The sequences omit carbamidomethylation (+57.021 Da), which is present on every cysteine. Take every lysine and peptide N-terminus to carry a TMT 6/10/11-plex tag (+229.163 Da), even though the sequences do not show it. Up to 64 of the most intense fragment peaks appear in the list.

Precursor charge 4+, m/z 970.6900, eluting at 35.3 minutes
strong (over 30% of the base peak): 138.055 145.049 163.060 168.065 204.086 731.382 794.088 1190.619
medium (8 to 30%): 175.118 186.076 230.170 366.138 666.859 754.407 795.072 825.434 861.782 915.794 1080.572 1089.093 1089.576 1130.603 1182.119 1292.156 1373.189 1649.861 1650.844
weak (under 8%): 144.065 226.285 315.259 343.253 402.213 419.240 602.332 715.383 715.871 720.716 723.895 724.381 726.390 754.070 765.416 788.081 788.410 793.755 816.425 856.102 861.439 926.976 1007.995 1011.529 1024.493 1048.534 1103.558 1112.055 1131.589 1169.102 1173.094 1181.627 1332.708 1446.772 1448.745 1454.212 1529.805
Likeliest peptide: IN[Glycan:HexNAc2Hex8]TTADEKDPTNPFR - 90%
Formula: C153[13C]8H261N25[15N]2O81
Theoretical neutral mass: 3878.7343 Da
Precursor error: -0.9 ppm
Intensity explained: 62%
Protein match: Disintegrin and metalloproteinase domain-containing protein 10 (ADAM10, O14672)
Protein's organism: Homo sapiens
Residues the ladder does not order: N2-D6, K8-D9, P10-N12, P13-F14
Fragment ions: ox HexNAc fragment = 138.06, ox HexNAc fragment = 144.07, ox HexNAc-2H2O = 168.07, y1 = 175.12, ox HexNAc-H2O = 186.08, ox HexNAc = 204.09, tag ion = 230.17, a1 = 315.26, b1 = 343.25, ox HexHexNAc = 366.14, y3-17 = 402.21, y3 = 419.24, y8^2+ = 602.33, y9^2+ = 666.86, b9-17^2+ = 715.38, b9^2+ = 723.90, Y0^3+ = 726.39, y6 = 731.38, Y1^3+ = 794.09, Y2^3+ = 861.78, Y3^3+ = 915.79, Y1^2+ = 1190.62, Y2^2+ = 1292.16, y9 = 1332.71, Y3^2+ = 1373.19, b9 = 1446.77, Y4^2+ = 1454.21

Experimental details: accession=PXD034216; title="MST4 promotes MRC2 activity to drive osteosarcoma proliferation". Sample source (organism): Homo sapiens. The digestion used trypsin. Mass spectrometer Orbitrap Fusion, fragmentation HCD.